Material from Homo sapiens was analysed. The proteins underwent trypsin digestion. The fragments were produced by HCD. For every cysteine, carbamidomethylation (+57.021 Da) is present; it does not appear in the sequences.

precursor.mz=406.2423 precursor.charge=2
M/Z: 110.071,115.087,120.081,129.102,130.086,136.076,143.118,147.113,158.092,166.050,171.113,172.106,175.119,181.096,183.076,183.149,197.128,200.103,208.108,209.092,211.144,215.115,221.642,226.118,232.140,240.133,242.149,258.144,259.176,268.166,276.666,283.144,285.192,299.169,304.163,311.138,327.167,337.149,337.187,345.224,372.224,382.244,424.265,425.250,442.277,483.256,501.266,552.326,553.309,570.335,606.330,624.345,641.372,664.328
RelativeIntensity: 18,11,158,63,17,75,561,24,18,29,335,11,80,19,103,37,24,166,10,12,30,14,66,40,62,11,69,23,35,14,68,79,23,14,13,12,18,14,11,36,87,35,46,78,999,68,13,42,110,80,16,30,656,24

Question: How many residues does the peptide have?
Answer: Its length is 8 residues.

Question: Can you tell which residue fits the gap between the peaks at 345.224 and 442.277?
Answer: Gap: 97.053 | Match: proline (P) | Residue mass: 97.053

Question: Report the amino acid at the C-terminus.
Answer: Arginine, R.

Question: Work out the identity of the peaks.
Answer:
143.118 → a2
158.092 → y1-17
171.113 → b2
172.106 → int(AQ-28)
175.119 → y1
183.149 → int(PL-28)
200.103 → int(AQ)
211.144 → int(PL)
215.115 → y2-17
221.642 → y4^2
226.118 → int(QP)
232.140 → y2
242.149 → b3
268.166 → int(PLG)
299.169 → int(VAQ)
345.224 → y3
424.265 → y4-18
425.250 → y4-17
442.277 → y4
553.309 → y5-17
570.335 → y5
624.345 → y6-17
641.372 → y6

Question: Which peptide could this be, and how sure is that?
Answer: AVAQPLGR
Reliability: 99%
Other contenders: none

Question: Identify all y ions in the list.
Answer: y1, y2, y3, y4, y5 and y6.

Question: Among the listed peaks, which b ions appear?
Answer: b2 and b3.